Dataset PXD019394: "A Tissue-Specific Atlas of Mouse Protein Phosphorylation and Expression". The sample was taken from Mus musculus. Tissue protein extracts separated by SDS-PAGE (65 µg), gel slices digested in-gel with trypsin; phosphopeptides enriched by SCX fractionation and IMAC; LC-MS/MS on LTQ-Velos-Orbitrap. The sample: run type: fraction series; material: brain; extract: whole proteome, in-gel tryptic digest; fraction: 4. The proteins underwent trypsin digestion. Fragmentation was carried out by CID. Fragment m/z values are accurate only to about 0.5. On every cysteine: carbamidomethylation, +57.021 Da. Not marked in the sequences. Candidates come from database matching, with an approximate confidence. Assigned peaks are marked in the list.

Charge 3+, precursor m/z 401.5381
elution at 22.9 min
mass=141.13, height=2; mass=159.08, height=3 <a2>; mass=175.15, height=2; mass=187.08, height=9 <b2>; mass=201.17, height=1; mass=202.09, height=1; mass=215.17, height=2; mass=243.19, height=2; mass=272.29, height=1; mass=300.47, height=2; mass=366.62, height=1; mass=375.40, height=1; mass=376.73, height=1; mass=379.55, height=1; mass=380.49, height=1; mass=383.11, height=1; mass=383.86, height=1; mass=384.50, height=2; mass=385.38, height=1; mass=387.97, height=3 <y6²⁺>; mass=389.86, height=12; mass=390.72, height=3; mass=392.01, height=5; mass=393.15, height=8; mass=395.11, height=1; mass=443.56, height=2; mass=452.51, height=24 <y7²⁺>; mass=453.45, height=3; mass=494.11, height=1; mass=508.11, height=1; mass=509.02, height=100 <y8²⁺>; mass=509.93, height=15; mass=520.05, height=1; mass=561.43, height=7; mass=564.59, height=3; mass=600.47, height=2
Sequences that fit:
- GEIEQDRIDK (probable)
PTMs: none; Calculated mass: 1201.5939 Da; Precursor mass error: -1.2 ppm; Matched intensity: 61%; Bond coverage: 3 of 9; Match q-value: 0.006; Protein's organism: Mus musculus; Order taken from the database: G1-E2, Q5-K10